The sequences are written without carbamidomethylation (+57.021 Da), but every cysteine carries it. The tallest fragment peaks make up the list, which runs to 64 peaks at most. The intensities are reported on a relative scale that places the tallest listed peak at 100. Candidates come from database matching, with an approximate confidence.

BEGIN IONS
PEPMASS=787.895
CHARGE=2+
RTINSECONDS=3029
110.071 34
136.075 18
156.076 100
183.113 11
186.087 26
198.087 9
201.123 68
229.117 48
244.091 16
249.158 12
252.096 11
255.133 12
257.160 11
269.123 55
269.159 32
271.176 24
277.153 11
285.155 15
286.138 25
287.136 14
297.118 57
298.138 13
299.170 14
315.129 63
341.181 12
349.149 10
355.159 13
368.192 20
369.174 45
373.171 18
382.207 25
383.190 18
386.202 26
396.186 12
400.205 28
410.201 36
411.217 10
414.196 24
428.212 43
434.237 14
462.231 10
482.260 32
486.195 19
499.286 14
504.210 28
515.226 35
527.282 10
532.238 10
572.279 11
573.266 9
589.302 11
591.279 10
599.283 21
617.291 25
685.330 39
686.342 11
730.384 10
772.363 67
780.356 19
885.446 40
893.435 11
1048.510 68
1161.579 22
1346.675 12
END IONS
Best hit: VEGGAIYLSGIDMIH
Confidence: high
Other contenders: n/a
Modified residues: none | Matched intensity: 52% | Protein's organism: Homo sapiens | Stretches of unproven order: V1-E2, G4-A5, G10-I11, D12-M13
Assigned peaks: 110.071 = immonium H, 136.075 = immonium Y, 156.076 = y1, 186.087 = int. GGA, 201.123 = a2, 229.117 = b2, 244.091 = int. EGG, 249.158 = int. IY-CO, 269.159 = y2, 277.153 = int. IY, 286.138 = b3, 299.170 = int. GGAI, 315.129 = int. EGGA, 373.171 = int. SGID, 386.202 = a5, 396.186 = b5-H2O, 414.196 = b5, 499.286 = a6, 515.226 = y4, 527.282 = b6, 685.330 = y6, 772.363 = y7, 885.446 = y8, 1048.510 = y9, 1346.675 = y13

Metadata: Taxonomy: Homo sapiens. Frag. method: HCD.